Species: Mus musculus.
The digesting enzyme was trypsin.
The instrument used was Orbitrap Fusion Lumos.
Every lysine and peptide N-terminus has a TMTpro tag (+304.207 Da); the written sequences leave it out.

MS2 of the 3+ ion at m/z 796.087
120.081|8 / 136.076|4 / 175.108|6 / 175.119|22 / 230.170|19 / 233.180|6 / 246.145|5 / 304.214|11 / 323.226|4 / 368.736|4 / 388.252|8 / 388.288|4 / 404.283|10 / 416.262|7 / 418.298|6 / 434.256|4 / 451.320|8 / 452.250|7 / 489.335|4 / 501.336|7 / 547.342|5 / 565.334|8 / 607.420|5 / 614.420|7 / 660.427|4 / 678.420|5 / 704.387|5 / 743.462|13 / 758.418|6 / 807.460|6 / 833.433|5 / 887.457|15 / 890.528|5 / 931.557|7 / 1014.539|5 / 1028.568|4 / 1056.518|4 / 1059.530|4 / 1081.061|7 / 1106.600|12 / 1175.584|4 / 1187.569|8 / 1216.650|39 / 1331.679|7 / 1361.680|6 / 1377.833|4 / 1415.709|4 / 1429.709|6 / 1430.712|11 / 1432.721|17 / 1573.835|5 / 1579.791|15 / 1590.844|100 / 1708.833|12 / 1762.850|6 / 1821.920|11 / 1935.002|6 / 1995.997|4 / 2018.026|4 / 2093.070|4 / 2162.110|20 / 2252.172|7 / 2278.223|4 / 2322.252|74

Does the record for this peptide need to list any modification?
Affirmative: oxidation on M1.

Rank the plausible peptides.
1. M(+15.99)LLEFTDTSYEEKR (99%)

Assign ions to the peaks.
ion	m/z
Imm-F	120.081
Imm-Y	136.076
y1	175.119
y2 2+	304.214
y3 2+	368.736
b1	452.250
b2-CH4SO	501.336
b2	565.334
y2	607.420
b3-CH4SO	614.420
b3	678.420
b4-CH4SO	743.462
b4	807.460
b5-CH4SO	890.528
y5	1028.568
b7-CH4SO	1106.600
y7	1216.650
y8	1331.679
y9-NH3	1415.709
y9	1432.721
y10	1579.791
y11	1708.833
y12	1821.920
y13	1935.002

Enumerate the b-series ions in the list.
b1, b2, b3 and b4.